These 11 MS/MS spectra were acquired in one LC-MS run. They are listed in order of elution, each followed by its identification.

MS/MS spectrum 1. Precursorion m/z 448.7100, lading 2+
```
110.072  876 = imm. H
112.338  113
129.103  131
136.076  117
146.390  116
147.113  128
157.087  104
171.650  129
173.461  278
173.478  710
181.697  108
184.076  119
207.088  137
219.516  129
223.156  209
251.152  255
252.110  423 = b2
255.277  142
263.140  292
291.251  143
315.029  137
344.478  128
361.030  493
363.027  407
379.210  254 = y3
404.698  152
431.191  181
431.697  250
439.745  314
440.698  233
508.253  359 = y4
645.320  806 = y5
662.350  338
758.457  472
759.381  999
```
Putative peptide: HNHEFGR
Est. probability: 0.85

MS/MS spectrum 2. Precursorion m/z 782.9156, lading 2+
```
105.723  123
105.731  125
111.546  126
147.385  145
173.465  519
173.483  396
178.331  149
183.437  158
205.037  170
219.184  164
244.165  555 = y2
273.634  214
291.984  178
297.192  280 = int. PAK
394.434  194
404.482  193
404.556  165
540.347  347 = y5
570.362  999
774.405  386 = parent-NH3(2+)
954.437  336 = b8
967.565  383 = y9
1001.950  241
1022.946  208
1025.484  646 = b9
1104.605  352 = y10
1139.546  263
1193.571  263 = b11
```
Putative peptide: NQAFHQEVAPAKPK
Est. probability: 0.90

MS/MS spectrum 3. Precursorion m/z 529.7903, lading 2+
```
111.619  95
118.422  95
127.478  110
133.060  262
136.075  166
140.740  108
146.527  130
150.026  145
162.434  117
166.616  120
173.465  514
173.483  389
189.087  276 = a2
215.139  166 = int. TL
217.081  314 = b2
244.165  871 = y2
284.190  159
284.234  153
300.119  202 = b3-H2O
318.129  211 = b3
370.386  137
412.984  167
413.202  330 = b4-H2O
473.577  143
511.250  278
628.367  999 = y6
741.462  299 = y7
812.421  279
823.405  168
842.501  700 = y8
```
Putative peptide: SETLVVADPK
Est. probability: 0.90

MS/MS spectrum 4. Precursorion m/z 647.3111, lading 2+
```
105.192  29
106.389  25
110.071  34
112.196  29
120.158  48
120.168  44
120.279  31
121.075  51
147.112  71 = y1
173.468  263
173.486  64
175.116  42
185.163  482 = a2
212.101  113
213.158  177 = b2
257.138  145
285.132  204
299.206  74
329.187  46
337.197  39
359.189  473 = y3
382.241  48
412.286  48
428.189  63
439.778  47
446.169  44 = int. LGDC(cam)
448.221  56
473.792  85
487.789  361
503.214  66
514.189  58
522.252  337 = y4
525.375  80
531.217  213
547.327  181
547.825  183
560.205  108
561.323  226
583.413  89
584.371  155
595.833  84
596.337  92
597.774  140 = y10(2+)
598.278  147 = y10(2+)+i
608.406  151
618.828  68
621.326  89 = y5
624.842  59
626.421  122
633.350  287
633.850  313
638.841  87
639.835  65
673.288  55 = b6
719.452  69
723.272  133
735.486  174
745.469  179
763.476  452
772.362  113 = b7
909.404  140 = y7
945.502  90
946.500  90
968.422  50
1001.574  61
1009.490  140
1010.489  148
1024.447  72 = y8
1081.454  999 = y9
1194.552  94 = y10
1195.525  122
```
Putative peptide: VLGDC(cam)QVYPDK
Est. probability: 0.99

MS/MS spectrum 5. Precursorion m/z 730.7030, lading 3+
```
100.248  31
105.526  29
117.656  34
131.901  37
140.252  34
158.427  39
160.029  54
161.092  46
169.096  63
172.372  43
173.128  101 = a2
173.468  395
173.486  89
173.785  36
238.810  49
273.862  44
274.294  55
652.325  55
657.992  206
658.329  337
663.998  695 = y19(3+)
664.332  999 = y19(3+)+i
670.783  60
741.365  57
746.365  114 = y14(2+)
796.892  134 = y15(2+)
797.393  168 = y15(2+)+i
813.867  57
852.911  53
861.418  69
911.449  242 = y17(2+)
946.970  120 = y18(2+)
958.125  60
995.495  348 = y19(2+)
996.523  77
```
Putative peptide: SIPATQTAAVFHEHGGPENVK
Est. probability: 0.90

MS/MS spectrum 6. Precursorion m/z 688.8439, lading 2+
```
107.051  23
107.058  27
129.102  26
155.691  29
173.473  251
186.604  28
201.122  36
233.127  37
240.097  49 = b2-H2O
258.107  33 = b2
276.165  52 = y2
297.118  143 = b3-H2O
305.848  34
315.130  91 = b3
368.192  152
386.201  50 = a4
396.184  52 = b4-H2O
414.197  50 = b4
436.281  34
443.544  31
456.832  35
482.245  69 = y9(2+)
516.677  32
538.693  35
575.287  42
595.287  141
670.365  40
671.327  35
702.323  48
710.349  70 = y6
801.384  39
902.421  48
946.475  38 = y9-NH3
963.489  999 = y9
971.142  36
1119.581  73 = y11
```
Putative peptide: EQGVPGVYGVDTR
Est. probability: 0.90

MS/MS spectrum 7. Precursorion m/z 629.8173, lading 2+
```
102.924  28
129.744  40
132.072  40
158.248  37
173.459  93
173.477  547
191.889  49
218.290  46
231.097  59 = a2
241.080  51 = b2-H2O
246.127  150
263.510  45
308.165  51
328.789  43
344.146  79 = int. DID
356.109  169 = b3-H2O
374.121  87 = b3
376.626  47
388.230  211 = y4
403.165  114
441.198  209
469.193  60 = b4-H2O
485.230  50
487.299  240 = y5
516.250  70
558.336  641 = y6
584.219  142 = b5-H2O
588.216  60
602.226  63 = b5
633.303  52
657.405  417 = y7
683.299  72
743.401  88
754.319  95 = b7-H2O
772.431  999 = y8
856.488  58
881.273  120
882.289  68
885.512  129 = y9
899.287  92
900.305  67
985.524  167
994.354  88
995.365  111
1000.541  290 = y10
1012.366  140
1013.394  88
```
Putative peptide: EEDIDVAVAAAR
Est. probability: 0.99

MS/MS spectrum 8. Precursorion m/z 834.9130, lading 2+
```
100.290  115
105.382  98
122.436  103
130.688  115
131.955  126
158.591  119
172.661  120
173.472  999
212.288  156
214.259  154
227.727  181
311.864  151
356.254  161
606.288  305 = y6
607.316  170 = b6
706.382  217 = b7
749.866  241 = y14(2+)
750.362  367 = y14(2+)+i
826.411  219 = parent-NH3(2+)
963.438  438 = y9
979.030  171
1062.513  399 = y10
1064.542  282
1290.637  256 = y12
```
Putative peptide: LGHADLVEEVSSAGER
Est. probability: 0.90

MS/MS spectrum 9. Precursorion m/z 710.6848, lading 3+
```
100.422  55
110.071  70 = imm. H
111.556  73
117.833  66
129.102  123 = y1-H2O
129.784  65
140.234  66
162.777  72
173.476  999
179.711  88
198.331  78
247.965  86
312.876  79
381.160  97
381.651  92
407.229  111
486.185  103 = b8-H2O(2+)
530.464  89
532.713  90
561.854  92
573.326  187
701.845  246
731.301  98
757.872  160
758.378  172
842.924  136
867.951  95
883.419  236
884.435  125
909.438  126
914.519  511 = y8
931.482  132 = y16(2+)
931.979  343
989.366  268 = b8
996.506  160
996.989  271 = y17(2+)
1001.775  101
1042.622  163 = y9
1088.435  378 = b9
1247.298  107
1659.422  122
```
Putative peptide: HMC(cam)DC(cam)ITAVKPDLVITEK
Est. probability: 0.90

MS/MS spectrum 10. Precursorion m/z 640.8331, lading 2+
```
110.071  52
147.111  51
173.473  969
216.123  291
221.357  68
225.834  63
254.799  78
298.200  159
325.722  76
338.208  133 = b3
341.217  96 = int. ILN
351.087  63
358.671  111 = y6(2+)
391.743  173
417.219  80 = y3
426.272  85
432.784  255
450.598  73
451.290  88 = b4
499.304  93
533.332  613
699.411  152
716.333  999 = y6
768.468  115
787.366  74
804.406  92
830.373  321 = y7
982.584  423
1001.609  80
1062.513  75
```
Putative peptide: (pyro)-QIILNPSDNQR
Est. probability: 0.90

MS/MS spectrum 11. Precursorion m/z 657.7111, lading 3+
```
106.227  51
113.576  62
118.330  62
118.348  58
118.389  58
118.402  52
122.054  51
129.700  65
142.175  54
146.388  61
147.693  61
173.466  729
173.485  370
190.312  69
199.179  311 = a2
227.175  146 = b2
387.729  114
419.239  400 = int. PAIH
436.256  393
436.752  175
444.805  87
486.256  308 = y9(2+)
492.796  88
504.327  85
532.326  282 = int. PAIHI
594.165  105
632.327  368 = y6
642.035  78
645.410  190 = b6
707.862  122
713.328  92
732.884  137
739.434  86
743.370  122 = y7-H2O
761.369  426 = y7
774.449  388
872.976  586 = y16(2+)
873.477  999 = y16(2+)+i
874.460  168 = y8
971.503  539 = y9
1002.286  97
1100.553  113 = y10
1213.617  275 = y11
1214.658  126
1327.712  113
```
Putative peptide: LLPAIHILEPIEGEDAIK
Est. probability: 0.90

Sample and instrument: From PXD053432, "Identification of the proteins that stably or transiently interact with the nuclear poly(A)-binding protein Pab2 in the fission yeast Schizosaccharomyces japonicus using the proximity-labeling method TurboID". The sample material stems from Schizosaccharomyces japonicus. Proteolytic enzyme: trypsin. Recorded with HCD fragmentation (instrument: Orbitrap Fusion).